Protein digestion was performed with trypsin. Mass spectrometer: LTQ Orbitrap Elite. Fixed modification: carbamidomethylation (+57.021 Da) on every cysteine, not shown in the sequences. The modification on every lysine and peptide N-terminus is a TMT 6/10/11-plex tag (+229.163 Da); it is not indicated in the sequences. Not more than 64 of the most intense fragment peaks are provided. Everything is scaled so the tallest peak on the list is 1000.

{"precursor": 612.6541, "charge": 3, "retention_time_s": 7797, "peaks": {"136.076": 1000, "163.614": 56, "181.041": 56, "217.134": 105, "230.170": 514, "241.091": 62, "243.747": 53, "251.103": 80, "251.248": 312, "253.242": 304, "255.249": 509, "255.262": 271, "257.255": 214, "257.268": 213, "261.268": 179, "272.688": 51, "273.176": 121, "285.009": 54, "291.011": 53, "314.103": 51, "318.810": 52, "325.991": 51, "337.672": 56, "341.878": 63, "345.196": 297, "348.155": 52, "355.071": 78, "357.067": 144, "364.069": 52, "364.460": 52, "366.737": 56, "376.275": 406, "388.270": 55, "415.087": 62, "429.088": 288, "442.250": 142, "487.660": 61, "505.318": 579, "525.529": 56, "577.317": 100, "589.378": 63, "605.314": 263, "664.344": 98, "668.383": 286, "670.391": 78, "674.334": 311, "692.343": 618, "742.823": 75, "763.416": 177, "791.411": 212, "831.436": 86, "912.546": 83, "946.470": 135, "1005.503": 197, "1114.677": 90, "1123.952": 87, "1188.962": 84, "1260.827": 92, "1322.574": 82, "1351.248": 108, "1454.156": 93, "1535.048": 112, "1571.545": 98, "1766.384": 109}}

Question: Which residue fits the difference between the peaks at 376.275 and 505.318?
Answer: Delta = 129.043; match: glutamate (E) (residue mass 129.043).

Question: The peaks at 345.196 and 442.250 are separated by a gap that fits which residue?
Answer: That is a gap of 97.054, so it matches proline (P) (residue mass 97.053).

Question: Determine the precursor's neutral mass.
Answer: Subtract 1.00728 from the m/z and multiply the result by 3: 1834.940 Da.

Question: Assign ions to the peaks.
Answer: 376.275 (y1 +K), 505.318 (y2 +E), 668.383 (y3 +Y), 831.436 (y4 +Y), 946.470 (y5 +D), 345.196 (b1 +D), 442.250 (b2 +P), 605.314 (b3 +Y), 692.343 (b4 +S), 791.411 (b5 +V), 1005.503 (b7 +VD), 674.334 (b4-H2O), 577.317 (a3), 763.416 (a5), 251.103 (internal YS), 348.155 (internal PYS), 136.076 (immonium Y), 230.170 (cleaved tag)

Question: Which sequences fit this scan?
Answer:
* DPYSVVDYYEK (0.99)